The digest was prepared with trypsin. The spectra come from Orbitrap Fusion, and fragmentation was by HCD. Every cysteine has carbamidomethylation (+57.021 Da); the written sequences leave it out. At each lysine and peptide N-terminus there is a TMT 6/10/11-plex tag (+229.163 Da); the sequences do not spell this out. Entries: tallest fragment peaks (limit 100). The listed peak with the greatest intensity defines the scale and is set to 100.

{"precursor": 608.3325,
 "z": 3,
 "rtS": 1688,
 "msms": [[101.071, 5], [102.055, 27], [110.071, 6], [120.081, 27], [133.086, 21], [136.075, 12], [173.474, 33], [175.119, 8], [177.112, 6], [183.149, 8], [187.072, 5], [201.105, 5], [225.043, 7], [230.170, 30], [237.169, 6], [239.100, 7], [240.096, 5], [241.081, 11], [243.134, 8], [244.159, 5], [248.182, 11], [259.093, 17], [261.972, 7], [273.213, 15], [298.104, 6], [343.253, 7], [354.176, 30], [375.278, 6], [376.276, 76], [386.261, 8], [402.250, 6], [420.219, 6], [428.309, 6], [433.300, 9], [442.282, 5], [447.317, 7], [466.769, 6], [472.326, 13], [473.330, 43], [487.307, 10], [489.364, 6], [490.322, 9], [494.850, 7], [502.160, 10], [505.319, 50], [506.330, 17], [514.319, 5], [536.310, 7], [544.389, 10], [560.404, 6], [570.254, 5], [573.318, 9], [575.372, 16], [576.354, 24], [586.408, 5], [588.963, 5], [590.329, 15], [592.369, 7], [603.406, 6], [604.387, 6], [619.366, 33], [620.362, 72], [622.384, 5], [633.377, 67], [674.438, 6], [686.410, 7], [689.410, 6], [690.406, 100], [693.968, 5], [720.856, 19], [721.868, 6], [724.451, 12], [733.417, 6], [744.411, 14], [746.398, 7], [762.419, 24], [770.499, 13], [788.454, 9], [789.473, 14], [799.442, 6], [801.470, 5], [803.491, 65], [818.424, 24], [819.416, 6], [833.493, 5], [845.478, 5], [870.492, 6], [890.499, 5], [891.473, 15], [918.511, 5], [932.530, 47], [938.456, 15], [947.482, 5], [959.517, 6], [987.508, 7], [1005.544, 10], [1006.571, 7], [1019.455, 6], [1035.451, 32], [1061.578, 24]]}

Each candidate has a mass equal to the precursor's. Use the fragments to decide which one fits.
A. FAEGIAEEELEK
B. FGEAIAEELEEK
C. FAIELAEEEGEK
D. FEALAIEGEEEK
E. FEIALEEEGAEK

Option E. The matched b and y ions number 3 for A, 3 for B, 4 for C, 3 for D and 10 for E.

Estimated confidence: confident
Peak identities: 376.276 -> y1 +K, 505.319 -> y2 +E, 576.354 -> y3 +A, 633.377 -> y4 +G, 762.419 -> y5 +E, 619.366 -> b3 +FEI, 690.406 -> b4 +A, 803.491 -> b5 +L, 932.530 -> b6 +E, 1061.578 -> b7 +E, 487.307 -> y2-H2O, 244.159 -> y2-H2O^2, 744.411 -> y5-H2O, 102.055 -> imm. E, 120.081 -> imm. F, 230.170 -> cleaved tag